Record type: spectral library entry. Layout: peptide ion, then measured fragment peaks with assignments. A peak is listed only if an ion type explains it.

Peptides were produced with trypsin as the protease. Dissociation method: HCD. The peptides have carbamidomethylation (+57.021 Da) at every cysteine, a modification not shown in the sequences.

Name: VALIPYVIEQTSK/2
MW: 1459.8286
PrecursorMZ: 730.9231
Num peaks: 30
143.118 6 a2+
147.112 4 y1+
171.113 42 b2+
185.128 2 int(AL)
185.164 1 int(VI-CO)
213.160 1 int(VI)
230.113 7 int(QT)
233.128 9 int(PY-CO)
234.145 1 y2+
243.133 3 int(IE)
258.108 1 int(EQ)
261.123 15 int(PY)
284.196 83 b3+
335.193 4 y3+
360.192 15 int(PYV)
369.286 11 a4+
371.190 1 int(IEQ)
397.282 3 b4+
446.227 3 y4-NH3+
463.254 7 y4+
473.277 5 int(IPYV)
532.785 11 y9++
592.293 14 y5+
602.317 7 int(PYVIE)
705.377 14 y6+
804.446 16 y7+
967.511 10 y8+
1064.561 100 y9+
1177.646 4 y10+
1290.733 2 y11+
Confidence in the match: near certain